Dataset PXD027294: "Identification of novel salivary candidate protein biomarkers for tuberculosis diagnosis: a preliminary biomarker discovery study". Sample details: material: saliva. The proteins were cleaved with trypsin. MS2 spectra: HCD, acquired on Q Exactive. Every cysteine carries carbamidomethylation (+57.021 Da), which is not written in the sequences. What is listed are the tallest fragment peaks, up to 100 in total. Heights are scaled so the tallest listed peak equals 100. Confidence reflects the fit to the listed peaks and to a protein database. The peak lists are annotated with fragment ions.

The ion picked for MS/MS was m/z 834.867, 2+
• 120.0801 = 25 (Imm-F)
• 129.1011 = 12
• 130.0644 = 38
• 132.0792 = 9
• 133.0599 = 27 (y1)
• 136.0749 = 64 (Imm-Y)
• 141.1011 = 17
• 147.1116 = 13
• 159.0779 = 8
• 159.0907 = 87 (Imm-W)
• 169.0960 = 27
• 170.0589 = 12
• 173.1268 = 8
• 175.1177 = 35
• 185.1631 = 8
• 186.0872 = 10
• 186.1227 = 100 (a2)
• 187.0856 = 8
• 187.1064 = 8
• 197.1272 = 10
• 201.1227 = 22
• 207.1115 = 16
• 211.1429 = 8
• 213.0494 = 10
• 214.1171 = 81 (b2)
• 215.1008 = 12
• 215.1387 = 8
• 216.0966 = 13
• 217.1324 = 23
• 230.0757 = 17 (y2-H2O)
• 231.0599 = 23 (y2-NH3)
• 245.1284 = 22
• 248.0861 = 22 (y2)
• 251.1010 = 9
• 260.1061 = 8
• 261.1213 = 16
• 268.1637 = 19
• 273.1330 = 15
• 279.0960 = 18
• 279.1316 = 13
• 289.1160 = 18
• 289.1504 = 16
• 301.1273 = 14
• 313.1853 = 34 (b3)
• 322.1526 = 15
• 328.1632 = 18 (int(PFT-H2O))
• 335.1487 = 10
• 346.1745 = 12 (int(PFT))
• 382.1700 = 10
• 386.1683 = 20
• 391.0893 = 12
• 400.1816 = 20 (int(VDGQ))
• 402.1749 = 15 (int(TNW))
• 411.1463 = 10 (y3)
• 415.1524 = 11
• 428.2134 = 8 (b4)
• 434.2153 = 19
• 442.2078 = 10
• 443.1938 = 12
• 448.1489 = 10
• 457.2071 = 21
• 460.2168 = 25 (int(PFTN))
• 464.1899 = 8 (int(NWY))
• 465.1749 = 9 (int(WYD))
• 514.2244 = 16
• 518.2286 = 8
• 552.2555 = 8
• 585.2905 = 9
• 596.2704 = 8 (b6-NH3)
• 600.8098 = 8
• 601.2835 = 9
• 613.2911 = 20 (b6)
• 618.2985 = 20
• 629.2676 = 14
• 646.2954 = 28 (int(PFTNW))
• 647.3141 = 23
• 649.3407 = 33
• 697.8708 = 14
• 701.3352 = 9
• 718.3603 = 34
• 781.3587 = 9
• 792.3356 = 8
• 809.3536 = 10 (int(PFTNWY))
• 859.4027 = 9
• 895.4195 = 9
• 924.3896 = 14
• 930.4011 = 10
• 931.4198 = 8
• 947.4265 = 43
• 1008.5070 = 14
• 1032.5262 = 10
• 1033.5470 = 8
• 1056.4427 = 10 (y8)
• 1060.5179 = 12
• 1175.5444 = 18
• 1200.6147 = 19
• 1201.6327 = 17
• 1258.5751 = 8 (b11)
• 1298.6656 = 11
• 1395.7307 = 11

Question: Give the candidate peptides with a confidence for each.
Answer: NVVDGQPFTNWYDN
Confidence: 0.99